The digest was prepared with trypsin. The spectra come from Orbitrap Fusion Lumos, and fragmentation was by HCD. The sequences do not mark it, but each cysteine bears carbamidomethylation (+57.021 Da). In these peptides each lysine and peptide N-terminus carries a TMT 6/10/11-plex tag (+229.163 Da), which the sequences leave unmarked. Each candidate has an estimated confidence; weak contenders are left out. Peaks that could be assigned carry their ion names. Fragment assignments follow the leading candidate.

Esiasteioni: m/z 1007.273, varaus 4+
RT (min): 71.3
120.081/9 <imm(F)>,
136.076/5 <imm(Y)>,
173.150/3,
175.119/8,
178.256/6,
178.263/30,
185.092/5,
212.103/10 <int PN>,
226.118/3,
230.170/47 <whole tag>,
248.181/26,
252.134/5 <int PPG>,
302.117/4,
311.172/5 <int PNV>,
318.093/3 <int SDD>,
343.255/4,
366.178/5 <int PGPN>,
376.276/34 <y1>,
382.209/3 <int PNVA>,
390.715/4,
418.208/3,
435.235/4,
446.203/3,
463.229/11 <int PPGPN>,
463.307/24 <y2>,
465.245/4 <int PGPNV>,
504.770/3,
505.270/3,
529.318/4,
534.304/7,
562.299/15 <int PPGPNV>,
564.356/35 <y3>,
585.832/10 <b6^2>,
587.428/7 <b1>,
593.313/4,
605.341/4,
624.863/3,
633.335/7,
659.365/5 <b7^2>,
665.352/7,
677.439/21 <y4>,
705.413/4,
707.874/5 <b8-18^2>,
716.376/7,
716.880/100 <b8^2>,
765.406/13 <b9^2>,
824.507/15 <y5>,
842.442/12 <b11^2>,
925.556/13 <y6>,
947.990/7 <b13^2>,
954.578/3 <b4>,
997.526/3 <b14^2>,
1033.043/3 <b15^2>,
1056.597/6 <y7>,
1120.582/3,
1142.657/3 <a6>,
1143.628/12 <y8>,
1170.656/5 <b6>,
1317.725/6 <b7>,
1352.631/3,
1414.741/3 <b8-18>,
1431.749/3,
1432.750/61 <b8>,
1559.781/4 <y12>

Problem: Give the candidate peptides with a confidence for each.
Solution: KFGYSEFDPPGPNVATTTVSDDVSMTFITSK
Confidence: almost certain, 99%

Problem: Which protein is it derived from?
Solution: Eukaryotic translation initiation factor 3 subunit G (Eif3g, G3H6E1), residues 104 to 134.

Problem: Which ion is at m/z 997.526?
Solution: It is b14^2 at m/z 997.526: the first 14 residues (KFGYSEFDPPGPNV), charge 2+.